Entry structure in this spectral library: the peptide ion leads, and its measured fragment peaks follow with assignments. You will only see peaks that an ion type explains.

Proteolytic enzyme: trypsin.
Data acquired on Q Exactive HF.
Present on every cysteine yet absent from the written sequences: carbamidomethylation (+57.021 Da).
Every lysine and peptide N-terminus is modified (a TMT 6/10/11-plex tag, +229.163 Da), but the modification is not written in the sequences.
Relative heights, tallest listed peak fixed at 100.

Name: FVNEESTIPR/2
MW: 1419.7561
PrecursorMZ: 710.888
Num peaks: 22
102.0556 8 immonium E
158.0927 4 y1-NH3
175.1194 24 y1
230.1708 100 whole tag
244.0932 5 internal NE
255.1458 51 y2-NH3
272.1725 44 y2
349.2434 24 a1
377.2401 43 b1
385.2559 4 y3
476.3080 14 b2
573.3361 22 y5
590.3516 7 b3
702.3762 21 y6
719.3913 20 b4
848.4361 21 b5
935.4650 20 b6
945.4606 17 y8
1008.5212 5 a7
1018.5037 20 b7-H2O
1036.5132 22 b7
1044.5348 25 y9
Estimated probability: 99%

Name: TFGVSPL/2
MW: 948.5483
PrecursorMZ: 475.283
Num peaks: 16
114.0919 5 y1-H2O
120.0816 4 immonium F
157.0976 15 internal GV
185.0924 5 internal SP
229.1554 100 y2
230.1711 27 whole tag
303.2238 5 a1
316.1881 5 y3
331.2190 16 b1
478.2868 12 b2
535.3091 71 b3
606.3837 25 a4
634.3765 25 b4
693.4133 12 a5
703.3990 18 b5-H2O
721.4078 7 b5
Estimated probability: 90%

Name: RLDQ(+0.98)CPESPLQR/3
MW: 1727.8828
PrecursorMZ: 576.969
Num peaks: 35
101.0717 10 immonium Q
102.0558 10 immonium E
112.0876 7 immonium R-NH3
133.0435 26 immonium C(cam)
158.0929 17 y1-NH3
175.1195 67 y1
193.6398 15 b1²⁺
199.1081 10 internal PE-CO
227.1034 16 internal PE
230.1709 25 whole tag
257.1615 7 y4²⁺
286.1525 8 y2-NH3
296.1254 8 internal PES-H2O
303.1781 7 y2
307.6957 100 b3²⁺
314.1355 6 internal PES
372.2177 23 b4²⁺
416.2627 7 y3
452.2328 22 b5²⁺
496.2881 8 y4-NH3
513.3162 31 y4
565.2806 32 b7²⁺
597.3568 25 b3-NH3
599.7924 15 b8-H2O²⁺
600.3475 36 y5
608.7969 28 b8²⁺
614.3835 7 b3
657.3200 7 b9²⁺
726.3999 17 b4-NH3
729.3913 12 y6
743.4261 7 b4
826.4445 35 y7
886.4285 9 b5-NH3
986.4698 6 y8
1115.5153 12 y9
Estimated probability: 99%